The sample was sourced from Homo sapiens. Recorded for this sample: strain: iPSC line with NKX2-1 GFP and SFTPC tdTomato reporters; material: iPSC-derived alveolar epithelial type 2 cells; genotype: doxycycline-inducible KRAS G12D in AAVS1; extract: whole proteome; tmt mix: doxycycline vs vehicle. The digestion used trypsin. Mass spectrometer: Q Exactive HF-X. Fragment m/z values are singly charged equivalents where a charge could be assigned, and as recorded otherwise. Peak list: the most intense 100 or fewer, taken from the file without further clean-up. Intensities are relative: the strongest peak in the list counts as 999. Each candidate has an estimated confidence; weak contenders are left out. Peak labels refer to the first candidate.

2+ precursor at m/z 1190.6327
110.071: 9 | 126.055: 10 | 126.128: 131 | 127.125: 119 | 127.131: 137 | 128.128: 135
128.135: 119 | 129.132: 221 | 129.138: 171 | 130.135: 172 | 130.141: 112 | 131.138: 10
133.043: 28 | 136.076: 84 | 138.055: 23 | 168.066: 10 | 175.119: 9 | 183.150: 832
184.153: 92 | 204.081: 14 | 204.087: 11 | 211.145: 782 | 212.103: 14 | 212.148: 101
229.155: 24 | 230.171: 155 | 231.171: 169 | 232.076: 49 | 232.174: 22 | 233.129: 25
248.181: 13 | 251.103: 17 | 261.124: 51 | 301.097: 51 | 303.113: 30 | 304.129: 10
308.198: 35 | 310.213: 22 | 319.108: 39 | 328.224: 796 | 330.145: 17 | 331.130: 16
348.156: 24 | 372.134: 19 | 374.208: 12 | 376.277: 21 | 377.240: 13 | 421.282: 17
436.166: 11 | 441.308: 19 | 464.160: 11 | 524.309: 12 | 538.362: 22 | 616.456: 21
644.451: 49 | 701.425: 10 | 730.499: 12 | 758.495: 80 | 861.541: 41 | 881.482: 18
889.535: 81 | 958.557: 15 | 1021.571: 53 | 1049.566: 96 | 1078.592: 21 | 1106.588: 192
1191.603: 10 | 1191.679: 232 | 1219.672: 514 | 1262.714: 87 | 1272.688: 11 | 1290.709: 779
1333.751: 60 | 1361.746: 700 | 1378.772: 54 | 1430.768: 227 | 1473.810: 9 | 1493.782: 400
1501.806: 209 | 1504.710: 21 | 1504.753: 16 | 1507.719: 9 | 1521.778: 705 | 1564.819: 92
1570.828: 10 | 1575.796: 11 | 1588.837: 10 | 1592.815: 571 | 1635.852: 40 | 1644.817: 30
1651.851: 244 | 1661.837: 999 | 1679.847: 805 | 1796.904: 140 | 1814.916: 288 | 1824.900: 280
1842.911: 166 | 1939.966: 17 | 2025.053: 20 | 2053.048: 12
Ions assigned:
1661.837	b12-H2O
183.150	internal PI-CO
1679.847	b12
328.224	y3
211.145	internal PI
1290.709	b8
1521.778	b10
1361.746	b9
1592.815	b11
1219.672	b7
1493.782	a10
1814.916	a13
1824.900	b13-H2O
1651.851	a12
1191.679	a7
129.132	reporter ion
1106.588	b6
130.135	reporter ion
129.138	reporter ion
231.171	y2
1842.911	b13
230.171	intact tag
127.131	reporter ion
128.128	reporter ion
126.128	reporter ion
128.135	reporter ion
127.125	reporter ion
130.141	reporter ion
212.148	internal PI isotope
1049.566	b5
1564.819	a11
184.153	internal PI-CO isotope
1262.714	a8
136.076	imm Y
889.535	b4
758.495	b3
1333.751	a9
1021.571	a5
261.124	internal YP
301.097	internal C[Carbamidomethyl]AS-H2O
232.076	internal AC[Carbamidomethyl]
644.451	b2
861.541	a4
319.108	internal C[Carbamidomethyl]AS
308.198	internal PIP
303.113	internal AAC[Carbamidomethyl]
133.043	imm C(cam)
233.129	internal YP-CO
348.156	internal SYP
310.213	y3-H2O
232.174	y2 isotope
538.362	y5
1078.592	a6
616.456	a2
2025.053	a15
441.308	y4
251.103	internal SY
330.145	internal SYP-H2O
421.282	internal PIPL
1939.966	b14
1504.753	b10-NH3
204.081	internal AC[Carbamidomethyl]-CO
374.208	internal YPI
730.499	a3
2053.048	b15
1575.796	b11-NH3
1272.688	b8-H2O
701.425	y6
131.138	reporter ion
Interpretation: [TMT6plex]-GK[TMT6plex]NMC[Carbamidomethyl]GLAAC[Carbamidomethyl]ASYPIPLV
Posterior probability: 99%
Modifications: a TMT 6/10/11-plex tag on the N-terminus, a TMT 6/10/11-plex tag on K2, carbamidomethylation on C5 and carbamidomethylation on C10; Theoretical neutral mass: 2379.2519 Da; Mass error: -0.4 ppm; Backbone bonds with an ion: 15 of 17; Taxon: Homo sapiens; Residues the ladder does not order: G1-K2, L17-V18